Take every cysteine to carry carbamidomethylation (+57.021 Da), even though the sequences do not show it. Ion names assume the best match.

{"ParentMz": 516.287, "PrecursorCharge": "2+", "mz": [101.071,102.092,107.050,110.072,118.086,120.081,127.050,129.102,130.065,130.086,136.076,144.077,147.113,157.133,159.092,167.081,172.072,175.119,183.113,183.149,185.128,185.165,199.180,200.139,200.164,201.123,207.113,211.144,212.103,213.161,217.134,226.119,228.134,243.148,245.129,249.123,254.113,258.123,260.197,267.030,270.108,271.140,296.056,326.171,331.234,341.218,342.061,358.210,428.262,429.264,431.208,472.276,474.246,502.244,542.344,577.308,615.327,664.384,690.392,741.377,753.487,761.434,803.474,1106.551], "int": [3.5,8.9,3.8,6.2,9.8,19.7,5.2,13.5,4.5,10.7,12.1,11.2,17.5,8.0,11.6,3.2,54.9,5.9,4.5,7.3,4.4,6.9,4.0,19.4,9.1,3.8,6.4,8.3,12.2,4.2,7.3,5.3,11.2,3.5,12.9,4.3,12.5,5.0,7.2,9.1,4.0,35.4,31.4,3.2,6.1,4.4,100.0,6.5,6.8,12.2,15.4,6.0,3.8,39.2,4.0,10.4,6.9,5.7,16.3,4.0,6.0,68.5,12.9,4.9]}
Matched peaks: 147.113 [y1 +K] | 260.197 [y2 +I] | 331.234 [y3 +A] | 664.384 [y5 +FW] | 761.434 [y6 +P] | 172.072 [b2 +NG] | 271.140 [b3 +V] | 129.102 [y1-18] | 130.086 [y1-17] | 254.113 [b3-17] | 144.077 [a2] | 243.148 [a3] | 431.208 [internal-PFW] | 502.244 [internal-PFWA] | 615.327 [internal-PFWAI] | 120.081 [immonium F] | 159.092 [immonium W]
Proposed peptide: NGVPFWAIK
Confidence: very high
Backbone bonds with an ion: 6 of 8 | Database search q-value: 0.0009 | Protein match: Cathepsin F (ctsf, F1RE14) | Residues: 431-439 | Organism: Danio rerio | Order not shown by the fragments: N1-G2, F5-W6

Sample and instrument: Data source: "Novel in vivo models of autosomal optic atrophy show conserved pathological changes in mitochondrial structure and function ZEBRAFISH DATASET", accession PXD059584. In terms of species, the sample is from Danio rerio. Sample details: material: larval heads. Digestion was done with trypsin. Instrument used: Q Exactive. Fragment m/z values are singly charged equivalents where a charge could be assigned, and as recorded otherwise.